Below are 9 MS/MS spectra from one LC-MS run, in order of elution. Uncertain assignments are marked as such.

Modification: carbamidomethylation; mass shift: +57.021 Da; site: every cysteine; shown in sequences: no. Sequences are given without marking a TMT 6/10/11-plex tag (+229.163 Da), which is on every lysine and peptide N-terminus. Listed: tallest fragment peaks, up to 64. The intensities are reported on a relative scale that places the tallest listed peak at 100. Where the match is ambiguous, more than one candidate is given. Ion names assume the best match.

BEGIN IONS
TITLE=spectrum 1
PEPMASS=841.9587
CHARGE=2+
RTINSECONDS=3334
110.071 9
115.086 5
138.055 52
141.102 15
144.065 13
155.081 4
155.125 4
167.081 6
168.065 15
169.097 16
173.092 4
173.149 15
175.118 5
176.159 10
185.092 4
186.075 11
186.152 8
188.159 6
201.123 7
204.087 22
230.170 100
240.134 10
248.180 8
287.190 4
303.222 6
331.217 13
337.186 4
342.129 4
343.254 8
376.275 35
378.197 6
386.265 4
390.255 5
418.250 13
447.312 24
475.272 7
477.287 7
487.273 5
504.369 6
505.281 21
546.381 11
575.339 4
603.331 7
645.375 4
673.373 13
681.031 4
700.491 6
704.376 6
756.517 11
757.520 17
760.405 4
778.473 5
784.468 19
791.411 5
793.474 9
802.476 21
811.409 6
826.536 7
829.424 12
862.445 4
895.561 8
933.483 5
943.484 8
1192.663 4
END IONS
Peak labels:
y1 +K: 376.275
y2 +A: 447.312
y3 +V: 546.381
y5 +PL: 756.517
b1 +T: 331.217
b2 +S: 418.250
b3 +S: 505.281
b5 +PA: 673.373
b6 +S: 760.405
b3-H2O: 487.273
b7-H3PO4: 829.424
a1: 303.222
a2: 390.255
a3: 477.287
a5: 645.375
tag ion: 230.170
Proposed peptide: TSSPASS[Phospho]PLVAK
Assignment confidence: almost certain
Molecular formula: C65[13C]8H126N15[15N]2O25P
Calculated mass: 1681.9057 Da
Precursor mass error: -1.7 ppm
Intensity explained: 39%

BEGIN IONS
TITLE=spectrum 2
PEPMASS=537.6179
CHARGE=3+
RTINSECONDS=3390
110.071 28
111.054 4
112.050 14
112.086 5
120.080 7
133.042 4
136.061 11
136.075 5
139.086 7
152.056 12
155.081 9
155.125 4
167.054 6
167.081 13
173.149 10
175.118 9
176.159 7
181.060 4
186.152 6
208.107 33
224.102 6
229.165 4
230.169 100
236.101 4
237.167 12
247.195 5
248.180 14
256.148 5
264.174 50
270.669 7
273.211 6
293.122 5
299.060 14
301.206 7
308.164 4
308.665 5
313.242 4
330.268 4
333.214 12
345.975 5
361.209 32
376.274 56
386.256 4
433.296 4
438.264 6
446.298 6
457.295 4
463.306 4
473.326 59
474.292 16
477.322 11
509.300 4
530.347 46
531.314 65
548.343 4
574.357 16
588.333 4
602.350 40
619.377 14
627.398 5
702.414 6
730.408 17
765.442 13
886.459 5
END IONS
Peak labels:
y1 +K: 376.274
y2 +P: 473.326
y2 2+: 237.167
y3 +G: 530.347
y4 +P: 627.398
b1 +M: 361.209
b2 +I: 474.292
b3 +G: 531.314
b4 +A: 602.350
b5 +Q: 730.408
b7-H3PO4: 886.459
a1: 333.214
a2: 446.298
a4: 574.357
a5: 702.414
int PG: 155.081
tag ion: 230.169
Proposed peptide: MIGAQSS[Phospho]PGPK
Assignment confidence: more likely than not
Other candidates: MIGAQS[Phospho]SPGPK - less likely

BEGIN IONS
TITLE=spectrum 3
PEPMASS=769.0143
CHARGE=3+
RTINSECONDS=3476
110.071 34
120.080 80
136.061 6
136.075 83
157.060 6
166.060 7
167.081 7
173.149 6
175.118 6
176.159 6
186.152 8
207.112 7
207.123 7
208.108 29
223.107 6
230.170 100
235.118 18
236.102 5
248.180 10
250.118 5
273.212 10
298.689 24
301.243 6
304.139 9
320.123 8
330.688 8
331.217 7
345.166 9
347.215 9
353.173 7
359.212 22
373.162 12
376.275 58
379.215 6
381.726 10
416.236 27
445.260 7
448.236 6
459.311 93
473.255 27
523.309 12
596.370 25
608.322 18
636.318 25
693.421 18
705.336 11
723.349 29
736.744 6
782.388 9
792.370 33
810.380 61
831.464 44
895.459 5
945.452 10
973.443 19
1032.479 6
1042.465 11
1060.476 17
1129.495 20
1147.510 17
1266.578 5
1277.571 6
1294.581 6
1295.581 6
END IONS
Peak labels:
y1 +K: 376.275
y2 +M[Oxidation]: 523.309
y3 2+ +H: 330.688
y4 2+ +P: 379.215
b1 +E: 359.212
b2 +N: 473.255
b3 +Y: 636.318
b4 +S: 723.349
b5 +S: 810.380
b6 +Y: 973.443
b7 +S: 1060.476
b8 +S: 1147.510
b9 +F: 1294.581
y2-CH4SO: 459.311
y3-CH4SO: 596.370
y3-CH4SO 2+: 298.689
y4-CH4SO: 693.421
y4-CH4SO 2+: 347.215
b4-H2O: 705.336
b5-H2O: 792.370
b7-H2O: 1042.465
b8-H2O: 1129.495
a1: 331.217
a2: 445.260
a3: 608.322
a5: 782.388
a6: 945.452
a7: 1032.479
a9: 1266.578
int PH-CO: 207.123
int PH: 235.118
immonium H: 110.071
immonium F: 120.080
immonium Y: 136.075
tag ion: 230.170
b9 M+1: 1295.581
Proposed peptide: ENYSSYSSFSS[Phospho]PHM[Oxidation]K
Assignment confidence: highly likely
Other candidates: ENYSSYSSFS[Phospho]SPHM[Oxidation]K - less likely
Molecular formula: C92[13C]8H148N21[15N]2O35PS
Calculated mass: 2304.0176 Da
Precursor mass error: +1.5 ppm
Intensity explained: 77%

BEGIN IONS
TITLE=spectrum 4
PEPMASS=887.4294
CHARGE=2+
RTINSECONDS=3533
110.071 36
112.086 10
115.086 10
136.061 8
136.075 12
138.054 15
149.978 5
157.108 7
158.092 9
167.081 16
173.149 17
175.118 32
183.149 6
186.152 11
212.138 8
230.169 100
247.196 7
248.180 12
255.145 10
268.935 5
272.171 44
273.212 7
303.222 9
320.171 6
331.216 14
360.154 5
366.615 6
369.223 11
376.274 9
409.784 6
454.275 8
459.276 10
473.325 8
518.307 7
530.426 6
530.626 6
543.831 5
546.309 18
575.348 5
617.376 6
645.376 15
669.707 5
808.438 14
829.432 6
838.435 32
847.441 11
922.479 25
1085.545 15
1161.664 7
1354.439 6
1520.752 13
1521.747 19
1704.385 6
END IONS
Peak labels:
y1 +R: 175.118
y2 +P: 272.171
b1 +T: 331.216
b2 +Q: 459.276
b3 +S: 546.309
b4 +V: 645.376
b5 +Y: 808.438
b6 +N: 922.479
b7 +Y: 1085.545
y1-H2O: 157.108
y1-NH3: 158.092
y2-NH3: 255.145
y4-H3PO4: 454.275
a1: 303.222
a3: 518.307
a4: 617.376
precursor-H3PO4 2+: 838.435
immonium H: 110.071
immonium R-NH3: 112.086
immonium Y: 136.075
tag ion: 230.169
Proposed peptide: TQSVYNYHLS[Phospho]PR
Assignment confidence: almost certain
Molecular formula: C73[13C]4H118N20[15N]O25P
Calculated mass: 1772.8450 Da
Precursor mass error: -0.4 ppm
Intensity explained: 62%

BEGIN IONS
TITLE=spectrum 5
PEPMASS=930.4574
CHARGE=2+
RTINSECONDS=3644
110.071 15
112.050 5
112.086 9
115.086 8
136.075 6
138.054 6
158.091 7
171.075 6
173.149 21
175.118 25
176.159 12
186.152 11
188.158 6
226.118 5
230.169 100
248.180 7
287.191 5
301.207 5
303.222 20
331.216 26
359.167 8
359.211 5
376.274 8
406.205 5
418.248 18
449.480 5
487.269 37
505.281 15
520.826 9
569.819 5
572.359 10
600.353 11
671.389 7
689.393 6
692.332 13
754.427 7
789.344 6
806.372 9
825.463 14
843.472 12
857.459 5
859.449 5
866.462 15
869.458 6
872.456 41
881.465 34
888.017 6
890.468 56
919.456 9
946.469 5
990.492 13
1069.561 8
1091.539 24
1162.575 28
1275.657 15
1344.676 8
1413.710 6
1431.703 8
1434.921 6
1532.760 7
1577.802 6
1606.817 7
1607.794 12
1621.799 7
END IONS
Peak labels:
y1 +R: 175.118
y8: 692.332
y9 +N: 806.372
y10 +L: 919.456
y11 +A: 990.492
y12 +T: 1091.539
y13 +A: 1162.575
y14 +I: 1275.657
b1 +T: 331.216
b2 +S: 418.248
y1-NH3: 158.091
y4-NH3: 359.167
y9-NH3: 789.344
y15-H3PO4: 1344.676
y16-H3PO4: 1431.703
b3-H3PO4: 487.269
b4-H3PO4: 600.353
b5-H3PO4: 671.389
b7-H3PO4: 843.472
a1: 303.222
precursor-H3PO4 2+: 881.465
immonium R-NH3: 112.086
tag ion: 230.169
Proposed peptide: TSS[Phospho]IATALNTSGAGGSR
Assignment confidence: almost certain
Molecular formula: C69[13C]4H128N22[15N]O31P
Calculated mass: 1858.8989 Da
Precursor mass error: +0.7 ppm
Intensity explained: 52%

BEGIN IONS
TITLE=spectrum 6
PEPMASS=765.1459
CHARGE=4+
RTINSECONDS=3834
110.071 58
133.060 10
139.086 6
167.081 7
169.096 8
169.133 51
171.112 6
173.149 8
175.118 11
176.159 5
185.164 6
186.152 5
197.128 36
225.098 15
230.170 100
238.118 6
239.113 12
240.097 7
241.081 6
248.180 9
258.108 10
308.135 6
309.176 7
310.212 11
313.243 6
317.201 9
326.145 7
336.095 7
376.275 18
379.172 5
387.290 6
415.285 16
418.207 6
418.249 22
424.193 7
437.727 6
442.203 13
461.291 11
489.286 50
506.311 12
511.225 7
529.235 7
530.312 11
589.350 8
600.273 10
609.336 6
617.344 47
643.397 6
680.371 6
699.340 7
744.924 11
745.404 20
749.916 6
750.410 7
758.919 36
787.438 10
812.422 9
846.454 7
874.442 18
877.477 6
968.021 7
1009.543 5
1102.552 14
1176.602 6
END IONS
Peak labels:
y1 +N: 133.060
y4 +HTA: 442.203
y5 +S: 529.235
y6 +A: 600.273
y7 +V: 699.340
y8 +I: 812.422
b1 +S: 317.201
b2 +T: 418.249
b3 +A: 489.286
b4 +Q: 617.344
b5 +Q: 745.404
b6 +E: 874.442
b8 +LD: 1102.552
b10 2+ +GK: 758.919
y4-H2O: 424.193
y5-H2O: 511.225
b10-H2O 2+: 749.916
b10-NH3 2+: 750.410
b13-H3PO4 2+: 877.477
a3: 461.291
a4: 589.350
a6: 846.454
int PA: 169.096
int PV-CO: 169.133
int VA: 171.112
int PV: 197.128
int SH: 225.098
int HT: 239.113
int QE-H2O: 240.097
int QE: 258.108
int SHT-H2O: 308.135
int PVI: 310.212
int SHT: 326.145
int PAS[Phospho]: 336.095
int GK-CO: 387.290
int GK: 415.285
int DGK: 530.312
int LDGK: 643.397
immonium H: 110.071
tag ion: 230.170
Proposed peptide: STAQQELDGKPAS[Phospho]PTPVIVASHTAN
Assignment confidence: more likely than not
Other candidates: STAQQELDGKPASPT[Phospho]PVIVASHTAN - less likely

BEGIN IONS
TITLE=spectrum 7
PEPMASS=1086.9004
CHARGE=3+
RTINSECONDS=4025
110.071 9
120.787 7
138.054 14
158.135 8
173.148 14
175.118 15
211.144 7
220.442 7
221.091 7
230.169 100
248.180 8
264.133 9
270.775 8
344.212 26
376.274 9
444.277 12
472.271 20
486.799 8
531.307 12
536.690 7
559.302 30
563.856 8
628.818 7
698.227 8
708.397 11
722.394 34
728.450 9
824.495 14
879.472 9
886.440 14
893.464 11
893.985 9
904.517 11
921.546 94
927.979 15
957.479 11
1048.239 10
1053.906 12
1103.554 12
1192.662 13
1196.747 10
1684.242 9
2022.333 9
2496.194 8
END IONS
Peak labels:
y1 +R: 175.118
y7: 824.495
y8 +P: 921.546
y11 +PSS: 1192.662
b1 +N: 344.212
b2 +Q: 472.271
b3 +S: 559.302
b6 +PTE: 886.440
b7 +A: 957.479
b9 2+ +EK: 722.394
b13 2+: 893.464
y8-NH3: 904.517
b14-H3PO4 2+: 927.979
a2: 444.277
a3: 531.307
precursor-H3PO4 3+: 1053.906
int LP: 211.144
tag ion: 230.169
Proposed peptide: NQSPTEAEKPASSS[Phospho]LPSSPPPQLLTR with an M+1 precursor
Assignment confidence: more likely than not
Other candidates: NQSPTEAEKPASS[Phospho]SLPSSPPPQLLTR with an M+1 precursor - less likely; NQSPTEAEKPAS[Phospho]SSLPSSPPPQLLTR with an M+1 precursor - less likely

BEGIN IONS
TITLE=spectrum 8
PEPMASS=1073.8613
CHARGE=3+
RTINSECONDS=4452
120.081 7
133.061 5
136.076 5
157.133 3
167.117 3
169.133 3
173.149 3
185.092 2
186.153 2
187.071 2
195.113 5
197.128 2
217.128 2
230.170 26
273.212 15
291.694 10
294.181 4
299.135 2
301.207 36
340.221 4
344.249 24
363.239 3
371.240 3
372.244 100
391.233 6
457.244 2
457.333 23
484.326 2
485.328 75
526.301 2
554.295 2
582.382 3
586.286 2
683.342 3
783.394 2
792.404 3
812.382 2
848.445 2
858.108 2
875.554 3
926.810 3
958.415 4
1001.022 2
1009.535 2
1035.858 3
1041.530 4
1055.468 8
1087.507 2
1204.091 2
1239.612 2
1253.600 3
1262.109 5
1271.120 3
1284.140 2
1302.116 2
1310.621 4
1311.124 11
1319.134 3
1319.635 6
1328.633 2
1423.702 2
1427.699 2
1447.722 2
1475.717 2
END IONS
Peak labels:
y1 +N: 133.061
b1 +A: 301.207
b2 +A: 372.244
b3 +I: 485.328
b4 +P: 582.382
b7 +PPV: 875.554
b13 2+: 848.445
y2-NH3: 187.071
y11-NH3: 1087.507
y24-H3PO4 2+: 1319.134
b16-H3PO4 2+: 1009.535
a1: 273.212
a2: 344.249
a3: 457.333
int PP-CO: 167.117
int PV-CO: 169.133
int PS: 185.092
int PP: 195.113
int PV: 197.128
int PPV: 294.181
int PSN: 299.135
int PPPV: 391.233
int PPVY: 457.244
int PPPVY: 554.295
int PPVYE: 586.286
int PPPVYE: 683.342
immonium F: 120.081
immonium Y: 136.076
tag ion: 230.170
y24-H3PO4 2+ M+1: 1319.635
Proposed peptide: AAIPPPVYEEQDRPRS[Phospho]PTGPSNSFLAN
Assignment confidence: more likely than not

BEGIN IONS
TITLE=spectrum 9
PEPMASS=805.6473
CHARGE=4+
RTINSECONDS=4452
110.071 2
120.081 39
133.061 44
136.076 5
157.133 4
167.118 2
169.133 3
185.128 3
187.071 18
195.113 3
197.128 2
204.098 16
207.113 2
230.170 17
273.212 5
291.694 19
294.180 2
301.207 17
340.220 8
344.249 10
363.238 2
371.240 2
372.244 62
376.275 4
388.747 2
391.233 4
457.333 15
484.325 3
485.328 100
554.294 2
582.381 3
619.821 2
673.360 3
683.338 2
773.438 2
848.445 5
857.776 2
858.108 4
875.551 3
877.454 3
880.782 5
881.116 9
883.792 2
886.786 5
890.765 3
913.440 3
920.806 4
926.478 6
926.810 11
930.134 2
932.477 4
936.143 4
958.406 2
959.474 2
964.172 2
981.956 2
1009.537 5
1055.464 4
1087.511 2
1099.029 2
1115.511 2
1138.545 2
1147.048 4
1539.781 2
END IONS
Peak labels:
y1 +N: 133.061
y2 +A: 204.098
b1 +A: 301.207
b2 +A: 372.244
b3 +I: 485.328
b4 +P: 582.381
b7 +PPV: 875.551
b12: 1539.781
b13 2+ +R: 848.445
y2-NH3: 187.071
y11-NH3: 1087.511
b16-H3PO4 2+: 1009.537
a1: 273.212
a2: 344.249
a3: 457.333
int AI-CO: 157.133
int PP-CO: 167.118
int PV-CO: 169.133
int AI: 185.128
int PP: 195.113
int PV: 197.128
int PPV: 294.180
int PPPV: 391.233
int PPPVY: 554.294
int PPPVYE: 683.338
immonium F: 120.081
immonium Y: 136.076
tag ion: 230.170
Proposed peptide: AAIPPPVYEEQDRPRS[Phospho]PTGPSNSFLAN
Assignment confidence: more likely than not

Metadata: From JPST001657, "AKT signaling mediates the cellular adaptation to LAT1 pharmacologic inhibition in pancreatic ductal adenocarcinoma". The sample derives from Homo sapiens. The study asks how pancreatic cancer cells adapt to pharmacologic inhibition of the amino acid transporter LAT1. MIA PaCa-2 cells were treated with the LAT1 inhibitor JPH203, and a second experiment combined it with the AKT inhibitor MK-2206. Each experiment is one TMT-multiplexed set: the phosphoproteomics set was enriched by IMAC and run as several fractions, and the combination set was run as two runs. Cleaved with trypsin. MS/MS acquired on Q Exactive.